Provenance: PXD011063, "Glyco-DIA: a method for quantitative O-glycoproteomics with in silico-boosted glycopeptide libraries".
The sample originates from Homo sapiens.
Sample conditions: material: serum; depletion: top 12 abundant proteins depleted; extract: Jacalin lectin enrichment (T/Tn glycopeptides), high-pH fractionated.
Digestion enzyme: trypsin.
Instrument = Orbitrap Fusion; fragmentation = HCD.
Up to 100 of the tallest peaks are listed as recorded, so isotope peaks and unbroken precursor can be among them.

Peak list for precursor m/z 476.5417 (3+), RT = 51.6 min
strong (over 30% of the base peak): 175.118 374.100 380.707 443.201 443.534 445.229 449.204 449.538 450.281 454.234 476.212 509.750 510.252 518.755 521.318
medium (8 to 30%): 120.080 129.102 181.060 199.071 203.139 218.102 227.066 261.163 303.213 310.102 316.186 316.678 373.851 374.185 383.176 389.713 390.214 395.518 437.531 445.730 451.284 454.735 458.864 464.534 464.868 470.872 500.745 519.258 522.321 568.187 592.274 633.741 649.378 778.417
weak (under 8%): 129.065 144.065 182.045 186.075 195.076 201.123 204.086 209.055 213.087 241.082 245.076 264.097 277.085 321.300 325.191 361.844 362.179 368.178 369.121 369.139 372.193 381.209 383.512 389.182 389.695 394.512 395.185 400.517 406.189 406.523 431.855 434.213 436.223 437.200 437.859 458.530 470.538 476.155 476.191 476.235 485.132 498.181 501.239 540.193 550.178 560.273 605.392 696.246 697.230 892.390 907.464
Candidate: EDM[+15.9949]EEEQAFKR
Est. probability: 99%
Alternative assignments: n/a
Formula: C58H90N16O24S
Monoisotopic mass: 1426.6035 Da
Precursor mass error: -0.1 ppm
Precursor neutral mass: 1426.603 Da
Stretches of unproven order: E1-D2
Annotation:
m/z 175.118: y1
m/z 303.213: y2
m/z 450.281: y3
m/z 521.318: y4
m/z 261.163: y4++
m/z 649.378: y5
m/z 325.191: y5++
m/z 778.417: y6
m/z 389.713: y6++
m/z 907.464: y7
m/z 454.234: y7++
m/z 518.755: y8++
m/z 592.274: y9++
m/z 395.185: y9+++
m/z 245.076: b2
m/z 316.678: y5-NH3++
m/z 380.707: y6-H2O++
m/z 445.229: y7-H2O++
m/z 509.750: y8-H2O++
m/z 560.273: y9-CH4SO++
m/z 227.066: b2-H2O
m/z 374.100: b3-H2O
m/z 470.538: prec-H2O+++
m/z 277.085: int(M[+15.9949]E)
m/z 476.212: int(EQAF)
m/z 120.080: immonium F
m/z 381.209: y6-H2O++ 13C
m/z 390.214: y6++ 13C
m/z 445.730: y7-H2O++ 13C
m/z 451.284: y3 13C
m/z 454.735: y7++ 13C
m/z 470.872: prec-H2O+++ 13C
m/z 510.252: y8-H2O++ 13C
m/z 519.258: y8++ 13C
m/z 522.321: y4 13C